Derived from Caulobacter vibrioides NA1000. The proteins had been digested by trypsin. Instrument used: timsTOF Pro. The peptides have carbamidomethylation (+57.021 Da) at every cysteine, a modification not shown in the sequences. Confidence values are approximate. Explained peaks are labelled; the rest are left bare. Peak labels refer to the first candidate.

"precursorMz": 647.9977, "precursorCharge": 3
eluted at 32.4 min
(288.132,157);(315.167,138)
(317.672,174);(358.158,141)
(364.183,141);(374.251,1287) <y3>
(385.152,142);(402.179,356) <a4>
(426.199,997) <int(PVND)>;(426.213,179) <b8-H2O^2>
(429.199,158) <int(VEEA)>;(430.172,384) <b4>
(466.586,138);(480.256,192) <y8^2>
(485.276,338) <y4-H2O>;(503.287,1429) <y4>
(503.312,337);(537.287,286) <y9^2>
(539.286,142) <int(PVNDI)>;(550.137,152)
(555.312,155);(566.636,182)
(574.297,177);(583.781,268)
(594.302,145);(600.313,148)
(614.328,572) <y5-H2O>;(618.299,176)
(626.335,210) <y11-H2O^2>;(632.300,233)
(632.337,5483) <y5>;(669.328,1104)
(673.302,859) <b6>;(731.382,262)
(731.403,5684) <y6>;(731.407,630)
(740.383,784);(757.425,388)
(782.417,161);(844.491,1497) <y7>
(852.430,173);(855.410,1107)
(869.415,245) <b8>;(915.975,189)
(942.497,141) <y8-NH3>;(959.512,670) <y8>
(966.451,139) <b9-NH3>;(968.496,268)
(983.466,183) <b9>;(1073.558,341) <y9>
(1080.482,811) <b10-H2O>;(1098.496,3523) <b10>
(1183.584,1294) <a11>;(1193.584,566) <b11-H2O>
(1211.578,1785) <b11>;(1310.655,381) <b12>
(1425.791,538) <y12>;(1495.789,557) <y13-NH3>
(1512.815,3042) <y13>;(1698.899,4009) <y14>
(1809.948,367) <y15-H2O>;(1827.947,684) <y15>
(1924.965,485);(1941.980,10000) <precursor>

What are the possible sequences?
GGEWSRPVNDIVEEAKR (near certain, 99%)